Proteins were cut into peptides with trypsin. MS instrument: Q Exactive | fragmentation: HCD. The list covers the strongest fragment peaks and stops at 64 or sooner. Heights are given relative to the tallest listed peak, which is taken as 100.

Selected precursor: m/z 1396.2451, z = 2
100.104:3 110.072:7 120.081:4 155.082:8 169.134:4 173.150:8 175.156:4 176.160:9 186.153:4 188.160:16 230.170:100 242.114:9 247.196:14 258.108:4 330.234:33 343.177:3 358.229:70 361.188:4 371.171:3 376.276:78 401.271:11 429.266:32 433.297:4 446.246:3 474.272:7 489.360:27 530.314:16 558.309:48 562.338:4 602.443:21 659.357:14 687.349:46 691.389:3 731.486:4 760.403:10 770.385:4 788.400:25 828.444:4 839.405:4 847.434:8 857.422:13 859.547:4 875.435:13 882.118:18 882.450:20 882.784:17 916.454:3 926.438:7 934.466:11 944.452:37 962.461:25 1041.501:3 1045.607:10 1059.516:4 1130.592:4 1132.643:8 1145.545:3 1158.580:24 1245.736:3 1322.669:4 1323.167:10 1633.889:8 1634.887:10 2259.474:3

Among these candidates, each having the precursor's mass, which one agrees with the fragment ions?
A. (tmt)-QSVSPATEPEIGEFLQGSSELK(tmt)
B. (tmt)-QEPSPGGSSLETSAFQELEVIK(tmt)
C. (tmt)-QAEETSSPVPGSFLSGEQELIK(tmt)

C ((tmt)-QAEETSSPVPGSFLSGEQELIK(tmt)). Looking at matched b and y ions, we get 3 for A, 4 for B and 18 for C.

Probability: 99%
Marked peaks:
m/z 230.170: intact tag
m/z 376.276: y1
m/z 358.229: b1
m/z 558.309: b3
m/z 687.349: b4
m/z 944.452: b7-H2O
m/z 330.234: a1
m/z 429.266: b2
m/z 489.360: y2
m/z 962.461: b7
m/z 788.400: b5
m/z 1158.580: b9
m/z 602.443: y3
m/z 530.314: a3
m/z 659.357: a4
m/z 875.435: b6
m/z 857.422: b6-H2O
m/z 401.271: a2
m/z 934.466: a7
m/z 760.403: a5
m/z 1634.887: y13+i
m/z 1045.607: y7
m/z 242.114: internal-PGS
m/z 155.082: internal-PG
m/z 1633.889: y13
m/z 847.434: a6
m/z 1132.643: y8
m/z 731.486: y4
m/z 770.385: b5-H2O
m/z 120.081: Imm-F
m/z 1059.516: b8
m/z 859.547: y5
m/z 1130.592: a9
m/z 258.108: internal-EQ
m/z 1041.501: b8-H2O
m/z 1245.736: y9